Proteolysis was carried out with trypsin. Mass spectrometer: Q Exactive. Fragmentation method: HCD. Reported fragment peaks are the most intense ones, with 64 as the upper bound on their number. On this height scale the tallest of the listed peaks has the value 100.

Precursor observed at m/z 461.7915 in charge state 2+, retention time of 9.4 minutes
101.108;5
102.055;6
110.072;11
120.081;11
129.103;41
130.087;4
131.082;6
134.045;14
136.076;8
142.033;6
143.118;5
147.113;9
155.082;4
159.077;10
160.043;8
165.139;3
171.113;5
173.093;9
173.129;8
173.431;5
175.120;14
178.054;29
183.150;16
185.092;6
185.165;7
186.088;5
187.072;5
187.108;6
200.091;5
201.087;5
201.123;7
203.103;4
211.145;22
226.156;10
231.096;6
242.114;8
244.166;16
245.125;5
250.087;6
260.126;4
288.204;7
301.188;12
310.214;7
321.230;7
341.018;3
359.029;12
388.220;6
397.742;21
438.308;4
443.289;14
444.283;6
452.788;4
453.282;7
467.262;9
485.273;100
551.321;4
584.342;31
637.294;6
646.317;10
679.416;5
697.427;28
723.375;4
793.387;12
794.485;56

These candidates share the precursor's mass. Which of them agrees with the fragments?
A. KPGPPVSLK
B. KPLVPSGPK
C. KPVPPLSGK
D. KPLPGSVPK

Answer: B (KPLVPSGPK).

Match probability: 99%
Assigned peaks:
m/z 485.273: y5+
m/z 794.485: y8+
m/z 129.103: y1-H2O+
m/z 584.342: y6+
m/z 697.427: y7+
m/z 211.145: b4-NH3++
m/z 397.742: y8++
m/z 244.166: y2+
m/z 301.188: y3+
m/z 226.156: b2+
m/z 147.113: y1+
m/z 467.262: y5-H2O+
m/z 242.114: int PSG
m/z 310.214: int PLV
m/z 453.282: p-NH3++
m/z 321.230: b3-H2O+
m/z 185.092: int PS
m/z 388.220: y4+
m/z 101.108: a1+
m/z 679.416: b7+
m/z 130.087: y1-NH3+
m/z 452.788: p-H2O++
m/z 438.308: b4+
m/z 155.082: int GP
m/z 551.321: int PLVPSG